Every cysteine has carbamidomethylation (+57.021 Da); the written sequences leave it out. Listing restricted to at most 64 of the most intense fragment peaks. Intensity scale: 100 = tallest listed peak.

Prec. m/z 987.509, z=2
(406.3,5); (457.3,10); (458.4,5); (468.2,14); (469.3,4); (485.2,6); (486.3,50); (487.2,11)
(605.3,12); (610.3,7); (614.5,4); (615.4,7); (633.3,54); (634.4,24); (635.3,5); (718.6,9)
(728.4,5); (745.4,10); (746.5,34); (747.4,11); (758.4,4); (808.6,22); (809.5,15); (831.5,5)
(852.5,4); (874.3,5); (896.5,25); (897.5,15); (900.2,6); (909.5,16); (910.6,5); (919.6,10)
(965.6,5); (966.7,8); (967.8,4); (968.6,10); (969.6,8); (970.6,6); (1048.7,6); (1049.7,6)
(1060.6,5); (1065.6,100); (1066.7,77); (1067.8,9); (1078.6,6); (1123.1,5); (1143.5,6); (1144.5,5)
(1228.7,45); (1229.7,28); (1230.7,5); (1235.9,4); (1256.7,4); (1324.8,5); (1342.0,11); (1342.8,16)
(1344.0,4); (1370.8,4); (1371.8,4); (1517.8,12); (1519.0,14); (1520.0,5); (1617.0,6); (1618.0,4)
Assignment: (fo)-LSQEFLYPHLNFPNVK
Posterior probability: 0.80
Alternative assignments: LS(fo)QEFLYPHLNFPNVK (0.05)
The site of the modification is ambiguous.
Organism: Saccharomyces cerevisiae; Neutral mass: 1973.003 Da
Peaks accounted for, taking the likeliest candidate:
- y4, 457.3
- y6, 718.6
- y7, 831.5
- y8, 968.6
- y9, 1065.6
- y10, 1228.7
- b4, 486.3
- b5, 633.3
- b6, 746.5
- b7, 909.5
- b9, 1143.5
- b10, 1256.7
- b11, 1370.8
- b12, 1517.8
- y9-NH3, 1048.7
- y11-NH3, 1324.8
- b4-H2O, 468.2
- b5-H2O, 615.4
- b6-H2O, 728.4
- a5, 605.3
- a11, 1342.8
- b4+i, 487.2
- b5+i, 634.4
- b6+i, 747.4
- b7+i, 910.6
- y9+i, 1066.7
- b9+i, 1144.5
- y10+i, 1229.7
- b11+i, 1371.8
- b12+i, 1519.0

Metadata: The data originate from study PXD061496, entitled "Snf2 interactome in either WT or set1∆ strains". Sampled organism(s): Saccharomyces cerevisiae. Protein digestion was performed with trypsin. Measurements were performed with Orbitrap Fusion as the instrument. Fragment m/z values are accurate only to about 0.5.